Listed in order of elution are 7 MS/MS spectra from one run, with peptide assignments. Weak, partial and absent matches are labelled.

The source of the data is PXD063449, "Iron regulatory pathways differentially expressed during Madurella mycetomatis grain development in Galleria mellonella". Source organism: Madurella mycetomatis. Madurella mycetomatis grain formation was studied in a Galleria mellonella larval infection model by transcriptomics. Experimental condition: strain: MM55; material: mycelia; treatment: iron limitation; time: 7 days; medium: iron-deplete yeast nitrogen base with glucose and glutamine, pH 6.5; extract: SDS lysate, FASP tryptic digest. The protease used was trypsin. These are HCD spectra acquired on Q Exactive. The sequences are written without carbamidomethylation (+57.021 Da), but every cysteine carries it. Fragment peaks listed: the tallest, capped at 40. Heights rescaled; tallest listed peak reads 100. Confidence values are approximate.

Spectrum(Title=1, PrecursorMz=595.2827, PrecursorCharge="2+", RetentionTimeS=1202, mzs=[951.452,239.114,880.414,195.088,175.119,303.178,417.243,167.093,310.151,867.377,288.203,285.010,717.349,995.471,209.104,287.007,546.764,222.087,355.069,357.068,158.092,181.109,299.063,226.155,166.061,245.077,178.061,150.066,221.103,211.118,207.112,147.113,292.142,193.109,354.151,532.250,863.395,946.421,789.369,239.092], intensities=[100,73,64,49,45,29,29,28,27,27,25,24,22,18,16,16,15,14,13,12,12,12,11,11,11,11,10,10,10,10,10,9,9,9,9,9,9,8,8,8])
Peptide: THAYNADELR (0.99)
Monoisotopic mass: 1188.5523 Da; Matched intensity: 56%; Specificity: one end was not made by the enzyme; Order taken from the database: T1-H2, N5-D7
Identified fragments:
y1: 175.119
y2: 288.203
y3: 417.243
y6: 717.349
y7: 880.414
y8: 951.452
b2: 239.114
b3: 310.151
y1-NH3: 158.092
y7-NH3: 863.395
b2-H2O: 221.103
b3-H2O: 292.142
a2: 211.118
HA-CO internal: 181.109
HA internal: 209.104
DE internal: 245.077

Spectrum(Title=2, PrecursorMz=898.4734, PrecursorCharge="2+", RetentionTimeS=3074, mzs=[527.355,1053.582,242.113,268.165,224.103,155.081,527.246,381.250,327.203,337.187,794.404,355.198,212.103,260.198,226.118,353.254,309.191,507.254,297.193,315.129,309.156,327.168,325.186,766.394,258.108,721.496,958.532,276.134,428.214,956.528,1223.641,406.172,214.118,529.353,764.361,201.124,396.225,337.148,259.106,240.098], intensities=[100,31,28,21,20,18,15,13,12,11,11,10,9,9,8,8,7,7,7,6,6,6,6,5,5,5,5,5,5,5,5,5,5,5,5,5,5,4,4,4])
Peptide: EAPGSLSTPGGISDPGLIK (0.60)
Identified fragments:
y2: 260.198
y5: 527.355
y10: 956.528
y11: 1053.582
y13-H2O: 1223.641
b4-H2O: 337.148
PGG internal: 212.103
PGS-H2O internal: 224.103
APG internal: 226.118
PGS internal: 242.113
PGL internal: 268.165
PGGI internal: 325.186
PGSL internal: 355.198
PGLI internal: 381.250
PGGISD internal: 527.246

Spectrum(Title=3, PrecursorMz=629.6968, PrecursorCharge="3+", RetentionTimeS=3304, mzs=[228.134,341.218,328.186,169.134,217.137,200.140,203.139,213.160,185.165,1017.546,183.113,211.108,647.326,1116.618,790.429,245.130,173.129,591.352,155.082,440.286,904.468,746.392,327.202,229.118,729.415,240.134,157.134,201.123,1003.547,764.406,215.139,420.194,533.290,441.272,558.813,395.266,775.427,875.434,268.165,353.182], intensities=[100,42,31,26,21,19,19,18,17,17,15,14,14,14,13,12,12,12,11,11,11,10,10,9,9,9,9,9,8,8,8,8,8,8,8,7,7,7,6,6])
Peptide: LNIVIEKPGHGALNVEAL (0.80)
Identified fragments:
y2: 203.139
y7: 729.415
b2: 228.134
b3: 341.218
b4: 440.286
b2-NH3: 211.108
a2: 200.140
NIV internal: 327.202

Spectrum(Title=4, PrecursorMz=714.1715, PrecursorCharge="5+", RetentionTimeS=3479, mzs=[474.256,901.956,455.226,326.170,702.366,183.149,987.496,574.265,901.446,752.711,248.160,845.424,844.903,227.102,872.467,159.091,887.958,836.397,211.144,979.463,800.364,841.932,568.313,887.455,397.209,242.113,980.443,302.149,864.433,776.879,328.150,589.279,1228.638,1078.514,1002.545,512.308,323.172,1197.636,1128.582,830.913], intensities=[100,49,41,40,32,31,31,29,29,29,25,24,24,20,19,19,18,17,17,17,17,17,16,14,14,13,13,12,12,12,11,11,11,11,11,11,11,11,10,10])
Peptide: WSGKDPEPRPGLSSGHIPGSVNIPIDAVLDPETK with an M+1 precursor (0.85)
Monoisotopic mass: 3564.8213 Da; Matched intensity: 74%; Order taken from the database: W1-D5, P6-E7, P8-H16, P18-N22, P24-I25, A27-V28, P31-E32, T33-K34
Identified fragments:
y2: 248.160
y4: 474.256
y5: 589.279
y6: 702.366
y8: 872.467
y9: 987.496
y11: 1197.636
b5: 574.265
b7: 800.364
b16²⁺: 844.903
b17²⁺: 901.446
b22²⁺: 1128.582
b22³⁺: 752.711
b16-NH3²⁺: 836.397
IP-CO internal: 183.149
IP internal: 211.144
PE internal: 227.102
PGS internal: 242.113
PID internal: 326.170
PET internal: 328.150
PIDA internal: 397.209
PGSVN internal: 455.226
Imm-W: 159.091
b17²⁺ isotope: 901.956

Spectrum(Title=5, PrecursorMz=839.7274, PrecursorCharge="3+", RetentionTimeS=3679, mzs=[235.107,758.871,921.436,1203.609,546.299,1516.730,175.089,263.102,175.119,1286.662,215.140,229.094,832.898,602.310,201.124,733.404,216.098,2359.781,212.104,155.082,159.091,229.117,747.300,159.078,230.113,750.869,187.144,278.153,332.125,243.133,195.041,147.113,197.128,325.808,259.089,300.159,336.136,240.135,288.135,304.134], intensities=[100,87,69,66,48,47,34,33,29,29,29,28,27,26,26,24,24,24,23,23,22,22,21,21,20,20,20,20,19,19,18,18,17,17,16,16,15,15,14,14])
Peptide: DFSQFSAAFPTDGPKPYDQSGVR (0.90)
Monoisotopic mass: 2516.1608 Da; Matched intensity: 53%; Specificity: one end was not made by the enzyme; Order taken from the database: D1-F2, S3-F9, P10-D12, G13-K15, P16-D18, Q19-V22
Identified fragments:
y1: 175.119
y5: 546.299
y8: 921.436
y11: 1203.609
y11²⁺: 602.310
y14: 1516.730
y14²⁺: 758.871
b2: 263.102
b3-H2O: 332.125
a2: 235.107
GP internal: 155.082
SAA-H2O internal: 212.104
SQ internal: 216.098
SAA internal: 230.113

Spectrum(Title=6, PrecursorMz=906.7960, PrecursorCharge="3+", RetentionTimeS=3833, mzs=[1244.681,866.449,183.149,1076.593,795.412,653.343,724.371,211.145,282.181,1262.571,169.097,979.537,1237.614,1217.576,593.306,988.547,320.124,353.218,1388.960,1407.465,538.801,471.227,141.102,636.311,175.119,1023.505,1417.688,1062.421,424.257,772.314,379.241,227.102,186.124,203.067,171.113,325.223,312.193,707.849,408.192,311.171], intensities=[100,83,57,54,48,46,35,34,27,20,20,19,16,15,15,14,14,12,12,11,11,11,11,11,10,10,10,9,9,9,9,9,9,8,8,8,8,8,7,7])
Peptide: TGKPIMESSSDEPIPAPLAAAPYFAR with an M+2 precursor (0.90)
Monoisotopic mass: 2715.3578 Da; Matched intensity: 80%; Order taken from the database: T1-E12, P13-I14, P15-A16, P22-A25
Identified fragments:
y1: 175.119
y5: 653.343
y6: 724.371
y7: 795.412
y8: 866.449
y9: 979.537
y10: 1076.593
y10²⁺: 538.801
y12: 1244.681
b12: 1262.571
y5-NH3: 636.311
b21-H2O²⁺: 1023.505
PA-CO internal: 141.102
PA internal: 169.097
PI-CO internal: 183.149
GK internal: 186.124
SD internal: 203.067
PI internal: 211.145
EP internal: 227.102
IPA internal: 282.181
AAAP internal: 311.171
APLA internal: 353.218
PYF internal: 408.192
PLAAA internal: 424.257
PIME internal: 471.227

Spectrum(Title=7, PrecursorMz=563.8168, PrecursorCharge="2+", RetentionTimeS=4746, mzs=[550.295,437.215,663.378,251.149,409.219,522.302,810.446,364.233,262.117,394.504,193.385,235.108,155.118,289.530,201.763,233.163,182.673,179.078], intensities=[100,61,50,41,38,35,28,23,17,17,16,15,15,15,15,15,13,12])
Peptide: ADLHLLFNIA (0.80)
Identified fragments:
b4: 437.215
b5: 550.295
b6: 663.378
b7: 810.446
a4: 409.219
a5: 522.302
LH internal: 251.149
FN internal: 262.117
LHL internal: 364.233